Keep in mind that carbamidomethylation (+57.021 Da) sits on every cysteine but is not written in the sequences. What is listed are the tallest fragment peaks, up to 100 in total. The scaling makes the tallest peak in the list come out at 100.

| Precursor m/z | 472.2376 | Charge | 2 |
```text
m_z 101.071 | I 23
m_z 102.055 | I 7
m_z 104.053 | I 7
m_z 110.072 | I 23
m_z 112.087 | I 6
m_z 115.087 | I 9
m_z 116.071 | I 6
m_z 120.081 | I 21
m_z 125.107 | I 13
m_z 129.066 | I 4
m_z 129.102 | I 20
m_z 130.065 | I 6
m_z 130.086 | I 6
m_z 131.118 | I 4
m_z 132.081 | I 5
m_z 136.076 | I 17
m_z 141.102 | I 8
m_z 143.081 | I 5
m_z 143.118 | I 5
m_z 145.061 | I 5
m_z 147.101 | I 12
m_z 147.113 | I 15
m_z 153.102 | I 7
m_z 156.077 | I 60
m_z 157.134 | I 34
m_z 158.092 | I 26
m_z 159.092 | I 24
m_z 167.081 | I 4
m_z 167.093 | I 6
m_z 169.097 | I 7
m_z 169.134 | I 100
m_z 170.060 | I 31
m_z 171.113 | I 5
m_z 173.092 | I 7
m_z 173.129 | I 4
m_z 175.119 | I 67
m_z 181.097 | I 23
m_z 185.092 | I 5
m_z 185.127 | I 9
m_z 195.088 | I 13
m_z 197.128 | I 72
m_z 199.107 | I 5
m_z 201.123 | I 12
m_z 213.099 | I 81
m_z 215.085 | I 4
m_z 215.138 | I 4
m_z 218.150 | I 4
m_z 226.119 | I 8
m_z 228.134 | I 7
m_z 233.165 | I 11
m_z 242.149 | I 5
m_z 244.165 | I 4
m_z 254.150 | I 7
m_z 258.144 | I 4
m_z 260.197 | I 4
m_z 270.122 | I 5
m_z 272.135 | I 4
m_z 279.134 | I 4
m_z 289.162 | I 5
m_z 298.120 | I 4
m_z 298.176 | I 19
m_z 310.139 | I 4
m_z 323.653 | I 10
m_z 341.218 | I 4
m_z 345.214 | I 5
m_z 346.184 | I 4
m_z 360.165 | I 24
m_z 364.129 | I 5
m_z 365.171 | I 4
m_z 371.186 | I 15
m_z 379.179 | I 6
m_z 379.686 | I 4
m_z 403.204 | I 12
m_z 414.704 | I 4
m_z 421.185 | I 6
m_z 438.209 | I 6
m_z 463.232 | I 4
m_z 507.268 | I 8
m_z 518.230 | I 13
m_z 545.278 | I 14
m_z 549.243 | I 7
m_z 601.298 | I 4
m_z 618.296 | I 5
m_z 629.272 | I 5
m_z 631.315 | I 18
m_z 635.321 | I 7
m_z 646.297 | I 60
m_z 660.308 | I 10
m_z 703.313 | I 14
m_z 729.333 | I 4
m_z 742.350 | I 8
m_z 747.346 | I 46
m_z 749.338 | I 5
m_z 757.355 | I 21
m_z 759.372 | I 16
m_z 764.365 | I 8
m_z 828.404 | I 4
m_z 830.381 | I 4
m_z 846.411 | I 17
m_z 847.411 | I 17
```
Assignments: 101.071 -> imm. Q | 104.053 -> imm. M | 112.087 -> imm. R-NH3 | 158.092 -> y1-NH3 | 169.134 -> a2 | 175.119 -> y1 | 197.128 -> b2 | 272.135 -> y2-H2O | 298.176 -> b3 | 323.653 -> y5^2+ | 365.171 -> y6-H2O^2+ | 414.704 -> y7-H2O^2+ | 421.185 -> y3 | 463.232 -> parent-H2O^2+ | 549.243 -> y4 | 629.272 -> y5-NH3 | 646.297 -> y5 | 729.333 -> y6-H2O | 747.346 -> y6 | 828.404 -> y7-H2O | 846.411 -> y7 | 847.411 -> y7 iso1
Peptide: PVTPQMDR
Confidence: 99%
Also possible: none
Elemental formula: C39H66N12O13S | Calculated mass: 942.4593 Da | Mass error: +1.4 ppm | Intensity explained: 38% | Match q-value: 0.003 | Protein's organism: Chlamydomonas reinhardtii | Residues the ladder does not order: M6-D7

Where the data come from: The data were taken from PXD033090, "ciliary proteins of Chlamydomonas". Sample from Chlamydomonas reinhardtii. The sample: strain: 21gr (CC-1690, mt+); genotype: wild type; material: cilia. For digestion, trypsin was used. The instrument in this experiment was Q Exactive HF; ions were fragmented by HCD.